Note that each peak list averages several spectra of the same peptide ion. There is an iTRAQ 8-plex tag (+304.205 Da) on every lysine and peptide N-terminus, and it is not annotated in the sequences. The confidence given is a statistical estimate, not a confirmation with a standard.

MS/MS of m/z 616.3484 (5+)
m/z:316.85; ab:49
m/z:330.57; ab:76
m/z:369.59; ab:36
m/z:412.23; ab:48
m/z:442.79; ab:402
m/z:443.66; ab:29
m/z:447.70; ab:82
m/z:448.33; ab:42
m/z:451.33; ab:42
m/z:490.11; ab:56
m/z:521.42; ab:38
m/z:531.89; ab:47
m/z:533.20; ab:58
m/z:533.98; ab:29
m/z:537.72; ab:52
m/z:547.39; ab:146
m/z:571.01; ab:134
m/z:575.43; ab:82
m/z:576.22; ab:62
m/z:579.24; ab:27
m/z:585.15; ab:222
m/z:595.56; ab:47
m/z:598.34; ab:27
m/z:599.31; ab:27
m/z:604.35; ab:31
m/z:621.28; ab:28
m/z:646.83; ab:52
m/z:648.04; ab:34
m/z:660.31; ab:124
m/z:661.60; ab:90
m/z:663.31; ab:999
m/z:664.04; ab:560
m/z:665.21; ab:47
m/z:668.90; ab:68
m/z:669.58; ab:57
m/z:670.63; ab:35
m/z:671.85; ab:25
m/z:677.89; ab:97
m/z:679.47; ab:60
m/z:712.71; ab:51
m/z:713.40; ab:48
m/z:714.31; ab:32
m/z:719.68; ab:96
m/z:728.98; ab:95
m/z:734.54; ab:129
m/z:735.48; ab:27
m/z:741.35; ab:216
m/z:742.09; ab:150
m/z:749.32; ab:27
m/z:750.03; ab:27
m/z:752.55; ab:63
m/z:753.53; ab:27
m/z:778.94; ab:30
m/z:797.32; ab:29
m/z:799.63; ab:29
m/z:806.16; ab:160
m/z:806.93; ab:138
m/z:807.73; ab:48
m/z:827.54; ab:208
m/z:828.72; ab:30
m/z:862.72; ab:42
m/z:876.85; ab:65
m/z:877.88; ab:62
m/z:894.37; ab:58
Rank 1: GQGIYAFVTLLEGVPYSEELRK
How sure: 0.99
Alternative assignments: n/a
Chemical formula: C128[13C]14H225N33[15N]2O40
Intensity explained: 42%
Peak identities: 447.70 [b6^2], 451.33 [y1], 547.39 [b3], 571.01 [b8^2], 575.43 [y12^3], 660.31 [b4], 663.31 [y8^2], 677.89 [b10^2], 728.98 [y16^3], 734.54 [b11^2], 741.35 [y10^2], 806.16 [y11^2], 827.54 [b13^2], 894.37 [b6]

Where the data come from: The sample is from Arabidopsis thaliana. Note that fragmentation was by CID. Fragments were measured at unit resolution, so match them within 0.5 m/z.